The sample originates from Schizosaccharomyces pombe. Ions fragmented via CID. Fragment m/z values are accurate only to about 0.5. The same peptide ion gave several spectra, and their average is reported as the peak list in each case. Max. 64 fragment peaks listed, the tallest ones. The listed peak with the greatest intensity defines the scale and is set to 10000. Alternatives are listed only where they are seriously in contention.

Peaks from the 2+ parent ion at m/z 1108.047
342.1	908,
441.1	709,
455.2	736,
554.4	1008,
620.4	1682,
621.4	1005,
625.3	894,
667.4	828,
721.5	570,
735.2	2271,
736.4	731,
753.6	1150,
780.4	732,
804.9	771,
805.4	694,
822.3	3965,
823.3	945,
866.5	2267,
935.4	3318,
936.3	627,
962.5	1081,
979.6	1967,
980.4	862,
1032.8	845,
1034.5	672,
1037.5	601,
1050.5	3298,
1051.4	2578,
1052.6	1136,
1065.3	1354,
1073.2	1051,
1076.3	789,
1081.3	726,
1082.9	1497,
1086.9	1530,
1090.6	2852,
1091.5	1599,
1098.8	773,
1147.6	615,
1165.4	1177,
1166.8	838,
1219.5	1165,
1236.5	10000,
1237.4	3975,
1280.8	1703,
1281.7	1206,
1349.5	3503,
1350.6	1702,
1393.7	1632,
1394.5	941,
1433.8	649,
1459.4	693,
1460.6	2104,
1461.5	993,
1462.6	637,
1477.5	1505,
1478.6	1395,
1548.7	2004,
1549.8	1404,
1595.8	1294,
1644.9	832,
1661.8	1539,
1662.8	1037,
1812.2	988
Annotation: 620.4 y6+, 735.2 y7+, 822.3 y8+, 935.4 y9+, 1050.5 y10+, 1236.5 y11+, 1349.5 y12+, 1477.5 y13+, 1548.7 y14+, 1661.8 y15+, 455.2 b4+, 554.4 b5+, 667.4 b6+, 866.5 b8+, 979.6 b9+, 1165.4 b10+, 1280.8 b11+, 1393.7 b12+, 1595.8 b14+, 805.4 y8-NH3+, 1219.5 y11-NH3+, 1460.6 y13-NH3+, 962.5 b9-NH3+, 1147.6 b10-H2O+, 823.3 y8+ isotope, 936.3 y9+ isotope, 980.4 b9+ isotope, 1051.4 y10+ isotope, 1237.4 y11+ isotope, 1281.7 b11+ isotope, 1350.6 y12+ isotope, 1394.5 b12+ isotope, 1461.5 y13-NH3+ isotope, 1478.6 y13+ isotope, 1549.8 y14+ isotope, 1662.8 y15+ isotope
Possible sequences:
1) LPEDVLAQIWDLSDTNSNGK | 0.99
Modified residues: none
Monoisotopic mass: 2214.0804 Da
Bond coverage: 11 of 19
Order taken from the database: L1-D4, T15-K20